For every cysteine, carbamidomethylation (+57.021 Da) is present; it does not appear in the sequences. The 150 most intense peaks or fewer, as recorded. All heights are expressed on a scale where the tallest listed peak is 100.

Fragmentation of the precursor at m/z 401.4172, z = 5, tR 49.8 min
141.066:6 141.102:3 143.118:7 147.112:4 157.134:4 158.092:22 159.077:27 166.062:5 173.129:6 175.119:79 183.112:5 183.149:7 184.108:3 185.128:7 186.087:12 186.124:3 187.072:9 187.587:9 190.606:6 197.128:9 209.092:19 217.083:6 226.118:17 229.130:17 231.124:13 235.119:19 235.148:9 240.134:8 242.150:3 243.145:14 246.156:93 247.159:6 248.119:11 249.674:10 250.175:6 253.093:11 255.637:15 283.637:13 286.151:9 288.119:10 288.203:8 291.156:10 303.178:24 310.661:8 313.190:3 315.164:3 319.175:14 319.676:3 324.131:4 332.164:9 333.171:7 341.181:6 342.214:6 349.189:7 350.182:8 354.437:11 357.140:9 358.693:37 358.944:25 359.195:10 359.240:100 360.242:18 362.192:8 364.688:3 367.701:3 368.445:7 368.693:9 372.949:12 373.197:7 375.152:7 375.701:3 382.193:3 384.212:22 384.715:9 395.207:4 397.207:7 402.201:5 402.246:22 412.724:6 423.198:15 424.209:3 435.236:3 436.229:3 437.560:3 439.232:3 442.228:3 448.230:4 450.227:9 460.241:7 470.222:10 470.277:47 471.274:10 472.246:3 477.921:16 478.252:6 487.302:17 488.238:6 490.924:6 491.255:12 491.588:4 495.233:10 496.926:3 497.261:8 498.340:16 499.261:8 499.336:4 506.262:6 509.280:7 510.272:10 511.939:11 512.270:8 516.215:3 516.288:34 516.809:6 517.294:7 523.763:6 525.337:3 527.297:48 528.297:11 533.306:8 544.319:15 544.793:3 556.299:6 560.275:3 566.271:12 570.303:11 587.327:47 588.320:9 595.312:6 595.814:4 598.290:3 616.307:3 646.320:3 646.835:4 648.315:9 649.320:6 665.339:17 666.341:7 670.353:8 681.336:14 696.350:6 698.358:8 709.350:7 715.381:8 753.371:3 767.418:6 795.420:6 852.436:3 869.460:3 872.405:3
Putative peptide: NKHDAVPHFKGEVGQLAR (prob. 99%)
PTMs: none
Formula: C88H139N29O25
Calculated monoisotopic mass: 2002.0497 Da
Share of listed intensity explained: 46%
Bond coverage: 12 of 17
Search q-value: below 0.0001
Protein: phosphoenolpyruvate carboxykinase (GTP) (NEMVEDRAFT_v1g166171, A7S417)
Protein's organism: Nematostella vectensis
Precursor neutral mass: 2002.050 Da
Stretches of unproven order: N1-K2, P7-H8, K10-V13
Fragment annotation: 175.119 (y1) | 246.156 (y2) | 359.240 (y3) | 487.302 (y4) | 544.319 (y5) | 243.145 (b2) | 190.606 (b3^2) | 495.233 (b4) | 248.119 (b4^2) | 566.271 (b5) | 283.637 (b5^2) | 665.339 (b6) | 333.171 (b6^2) | 450.227 (b8^2) | 523.763 (b9^2) | 506.262 (b14^3) | 158.092 (y1-NH3) | 229.130 (y2-NH3) | 342.214 (y3-NH3) | 470.277 (y4-NH3) | 527.297 (y5-NH3) | 226.118 (b2-NH3) | 362.192 (b3-H2O) | 648.315 (b6-NH3) | 157.134 (int. LA-CO) | 159.077 (int. DA-CO) | 185.128 (int. LA) | 186.087 (int. GQ) | 186.124 (int. KG) | 187.072 (int. DA) | 197.128 (int. VP) | 235.119 (int. PH) | 242.150 (int. QL) | 253.093 (int. HD) | 315.164 (int. KGE) | 324.131 (int. HDA) | 423.198 (int. HDAV) | 696.350 (int. PHFKGE) | 247.159 (y2+i) | 360.242 (y3+i) | 528.297 (y5-NH3+i) | 649.320 (b6-NH3+i) | 666.341 (b6+i)

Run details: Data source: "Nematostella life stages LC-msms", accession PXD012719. The sample derives from Nematostella vectensis. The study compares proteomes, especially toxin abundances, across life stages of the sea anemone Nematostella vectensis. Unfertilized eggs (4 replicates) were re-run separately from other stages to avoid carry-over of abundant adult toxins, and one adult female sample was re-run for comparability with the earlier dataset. The proteins were cleaved with trypsin. The instrument was Q Exactive, and the fragmentation method was HCD.